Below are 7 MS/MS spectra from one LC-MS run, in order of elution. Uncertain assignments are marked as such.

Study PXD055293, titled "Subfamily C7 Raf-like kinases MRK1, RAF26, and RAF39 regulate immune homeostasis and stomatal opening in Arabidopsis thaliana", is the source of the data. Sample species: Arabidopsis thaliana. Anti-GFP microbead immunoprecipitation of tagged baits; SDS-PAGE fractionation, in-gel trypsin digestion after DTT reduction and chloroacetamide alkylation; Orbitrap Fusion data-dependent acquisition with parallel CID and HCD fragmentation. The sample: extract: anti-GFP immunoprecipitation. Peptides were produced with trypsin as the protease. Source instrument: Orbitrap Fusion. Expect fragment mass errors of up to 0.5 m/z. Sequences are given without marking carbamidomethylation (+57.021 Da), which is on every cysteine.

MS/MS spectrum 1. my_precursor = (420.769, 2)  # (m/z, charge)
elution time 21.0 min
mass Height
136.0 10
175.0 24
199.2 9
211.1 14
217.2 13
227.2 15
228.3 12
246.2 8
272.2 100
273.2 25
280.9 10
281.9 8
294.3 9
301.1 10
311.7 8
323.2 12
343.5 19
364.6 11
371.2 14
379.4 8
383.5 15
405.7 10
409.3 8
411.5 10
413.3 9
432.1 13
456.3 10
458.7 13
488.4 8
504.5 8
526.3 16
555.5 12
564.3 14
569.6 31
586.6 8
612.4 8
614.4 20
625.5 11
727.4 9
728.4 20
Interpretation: LLVKDPR
Probability: 0.60
Fragment annotation: 175.0 (y1) | 199.2 (a2) | 227.2 (b2) | 272.2 (y2) | 614.4 (y5) | 727.4 (y6)

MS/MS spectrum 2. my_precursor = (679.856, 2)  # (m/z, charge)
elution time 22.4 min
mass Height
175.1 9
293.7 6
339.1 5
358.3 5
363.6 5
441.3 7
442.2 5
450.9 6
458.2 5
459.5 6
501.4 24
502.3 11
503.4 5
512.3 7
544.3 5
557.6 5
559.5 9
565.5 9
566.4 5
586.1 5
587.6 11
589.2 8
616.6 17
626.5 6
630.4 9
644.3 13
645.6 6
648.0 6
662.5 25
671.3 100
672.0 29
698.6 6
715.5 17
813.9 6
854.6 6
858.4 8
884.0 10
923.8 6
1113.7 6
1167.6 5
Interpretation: TSGELRDVTPQR
Probability: 0.50
Fragment annotation: 175.1 (y1) | 501.4 (y4) | 502.3 (y4 13C) | 557.6 (y9++) | 586.1 (y10++) | 626.5 (b6-H2O) | 644.3 (b6) | 671.3 (prec-H2O++) | 715.5 (y6) | 854.6 (y7-NH3) | 858.4 (b8) | 1113.7 (y9) | 1167.6 (b11-NH3)

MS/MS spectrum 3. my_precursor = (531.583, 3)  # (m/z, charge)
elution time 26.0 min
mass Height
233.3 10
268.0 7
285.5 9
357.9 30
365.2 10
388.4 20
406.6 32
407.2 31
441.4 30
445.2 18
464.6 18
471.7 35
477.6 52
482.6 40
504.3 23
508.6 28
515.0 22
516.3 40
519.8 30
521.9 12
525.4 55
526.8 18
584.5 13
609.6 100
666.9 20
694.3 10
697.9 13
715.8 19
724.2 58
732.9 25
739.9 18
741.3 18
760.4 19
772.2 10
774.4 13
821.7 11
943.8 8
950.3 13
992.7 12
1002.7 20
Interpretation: none found

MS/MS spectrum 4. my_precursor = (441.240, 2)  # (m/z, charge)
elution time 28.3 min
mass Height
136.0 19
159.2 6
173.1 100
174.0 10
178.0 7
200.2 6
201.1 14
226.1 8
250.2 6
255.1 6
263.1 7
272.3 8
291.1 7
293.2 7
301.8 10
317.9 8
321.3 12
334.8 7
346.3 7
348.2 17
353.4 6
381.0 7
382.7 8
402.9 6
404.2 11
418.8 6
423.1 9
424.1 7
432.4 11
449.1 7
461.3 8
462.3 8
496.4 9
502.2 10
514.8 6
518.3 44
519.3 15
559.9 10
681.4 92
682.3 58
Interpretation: SLYGLGGSK
Probability: 0.90
Explained intensity: 55%
Fragment annotation: 136.0 (imm. Y) | 173.1 (a2) | 201.1 (b2) | 291.1 (y3) | 346.3 (b3-H2O) | 348.2 (y4) | 432.4 (prec-H2O++) | 461.3 (y5) | 518.3 (y6) | 519.3 (y6 13C) | 681.4 (y7)

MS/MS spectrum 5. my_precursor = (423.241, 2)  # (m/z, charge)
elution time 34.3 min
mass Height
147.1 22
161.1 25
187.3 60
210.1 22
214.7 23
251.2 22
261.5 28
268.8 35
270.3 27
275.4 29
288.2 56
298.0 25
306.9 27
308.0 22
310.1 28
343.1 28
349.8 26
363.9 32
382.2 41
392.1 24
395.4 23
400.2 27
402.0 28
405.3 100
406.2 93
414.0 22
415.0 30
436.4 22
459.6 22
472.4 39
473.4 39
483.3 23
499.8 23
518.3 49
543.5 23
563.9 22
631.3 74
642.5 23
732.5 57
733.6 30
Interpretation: no peptide assigned

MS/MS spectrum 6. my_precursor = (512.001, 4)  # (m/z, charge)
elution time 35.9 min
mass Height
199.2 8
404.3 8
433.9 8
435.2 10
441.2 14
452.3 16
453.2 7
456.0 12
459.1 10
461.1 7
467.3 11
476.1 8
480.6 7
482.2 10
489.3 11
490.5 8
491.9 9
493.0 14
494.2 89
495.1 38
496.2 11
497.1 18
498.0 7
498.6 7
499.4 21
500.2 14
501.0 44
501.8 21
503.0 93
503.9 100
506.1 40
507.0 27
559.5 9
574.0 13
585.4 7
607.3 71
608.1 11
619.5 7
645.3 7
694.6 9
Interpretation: none found

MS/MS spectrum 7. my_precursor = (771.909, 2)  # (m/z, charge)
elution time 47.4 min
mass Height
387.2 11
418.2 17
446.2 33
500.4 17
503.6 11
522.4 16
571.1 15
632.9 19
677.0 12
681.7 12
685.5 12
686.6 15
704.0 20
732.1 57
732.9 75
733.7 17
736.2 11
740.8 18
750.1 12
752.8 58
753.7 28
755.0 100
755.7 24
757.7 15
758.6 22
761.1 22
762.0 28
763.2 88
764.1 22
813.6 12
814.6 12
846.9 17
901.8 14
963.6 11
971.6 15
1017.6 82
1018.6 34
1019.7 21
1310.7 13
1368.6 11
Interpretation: YCSLHPVDLAIVR
Probability: 0.60
Fragment annotation: 387.2 (y3) | 686.6 (y6) | 763.2 (prec-H2O++) | 1368.6 (b12)